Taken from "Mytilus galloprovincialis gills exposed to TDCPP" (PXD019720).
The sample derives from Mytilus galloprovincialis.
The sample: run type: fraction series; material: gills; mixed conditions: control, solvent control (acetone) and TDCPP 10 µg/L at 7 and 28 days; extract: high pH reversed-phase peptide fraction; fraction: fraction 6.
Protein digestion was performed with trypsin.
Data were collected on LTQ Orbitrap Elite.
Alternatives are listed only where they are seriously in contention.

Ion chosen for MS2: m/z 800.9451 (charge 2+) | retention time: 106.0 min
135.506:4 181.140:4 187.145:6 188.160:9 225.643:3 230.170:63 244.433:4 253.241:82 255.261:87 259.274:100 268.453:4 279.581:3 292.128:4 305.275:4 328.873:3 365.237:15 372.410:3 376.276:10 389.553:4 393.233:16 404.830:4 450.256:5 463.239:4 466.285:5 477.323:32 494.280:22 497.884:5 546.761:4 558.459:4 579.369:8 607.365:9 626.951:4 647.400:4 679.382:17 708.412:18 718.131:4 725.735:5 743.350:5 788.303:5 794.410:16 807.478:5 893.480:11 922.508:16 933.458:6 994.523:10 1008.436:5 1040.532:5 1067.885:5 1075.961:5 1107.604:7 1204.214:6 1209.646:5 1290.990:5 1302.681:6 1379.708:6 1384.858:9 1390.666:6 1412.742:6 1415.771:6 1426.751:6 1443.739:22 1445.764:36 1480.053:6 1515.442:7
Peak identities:
- y(1) +K(tmt), 376.276
- y(2) +T, 477.323
- y(4) +SD, 679.382
- y(5) +D, 794.410
- y(6) +V, 893.480
- y(7) +T, 994.523
- y(8) +I, 1107.604
- b(1) +(tmt)-Y, 393.233
- b(2) +T, 494.280
- b(3) +I, 607.365
- b(4) +T, 708.412
- b(5) +V, 807.478
- b(6) +D, 922.508
- a(1), 365.237
- a(2), 466.285
- a(3), 579.369
- intact tag, 230.170
Proposed sequence: (tmt)-YTITVDSDTK(tmt) (99%)
PTMs: a TMT 6/10/11-plex tag on the N-terminus and a TMT 6/10/11-plex tag on K10
Share of listed intensity explained: 34%
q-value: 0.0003
Taxon: Mytilus galloprovincialis
Observed mass: 1599.876 Da
Residues whose order the peaks leave open: S7-D8